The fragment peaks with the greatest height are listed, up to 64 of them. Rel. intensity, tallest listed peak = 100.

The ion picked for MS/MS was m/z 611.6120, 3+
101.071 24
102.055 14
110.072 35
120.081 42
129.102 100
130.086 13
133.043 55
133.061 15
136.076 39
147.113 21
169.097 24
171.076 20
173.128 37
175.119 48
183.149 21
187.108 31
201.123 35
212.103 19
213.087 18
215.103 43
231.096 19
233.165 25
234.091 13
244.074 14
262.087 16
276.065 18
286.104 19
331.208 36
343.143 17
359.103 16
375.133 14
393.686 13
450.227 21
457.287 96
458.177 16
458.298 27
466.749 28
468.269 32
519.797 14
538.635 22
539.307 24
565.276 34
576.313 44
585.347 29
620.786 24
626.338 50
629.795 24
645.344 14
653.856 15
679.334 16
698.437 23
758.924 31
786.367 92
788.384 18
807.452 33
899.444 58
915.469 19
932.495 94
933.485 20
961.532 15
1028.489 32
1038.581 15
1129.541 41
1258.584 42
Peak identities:
y1 +R 175.119
y3 +GV 331.208
y4 +H 468.269
y5 +A 539.307
y6 +S 626.338
y7 +C(+57.02) 786.367
y7++ 393.686
y8 +L 899.444
y8++ 450.227
y9 +E 1028.489
y10 +T 1129.541
y10++ 565.276
y11 +E 1258.584
y11++ 629.795
y12++ +V 679.334
b2 +VD 215.103
b3 +C(+57.02) 375.133
y11-H2O++ 620.786
b4-H2O 458.177
a2 187.108
imm(E) 102.055
imm(H) 110.072
imm(C(cam)) 133.043
Leading candidate: VDC(+57.02)TVETELC(+57.02)SAHGVR
P(correct): 0.99
PTMs: carbamidomethylation on C3 and carbamidomethylation on C10; Molecular formula: C73H121N23O28S2; Calculated monoisotopic mass: 1831.8193 Da; Precursor mass error: -2.8 ppm; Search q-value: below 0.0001; Precursor neutral mass: 1831.814 Da

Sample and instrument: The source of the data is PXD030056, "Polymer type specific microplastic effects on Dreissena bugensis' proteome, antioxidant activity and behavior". Organism(s): Dreissena rostriformis bugensis. Sample conditions: material: digestive gland. Proteins were subjected to digestion with trypsin. Data were collected on Q Exactive HF-X.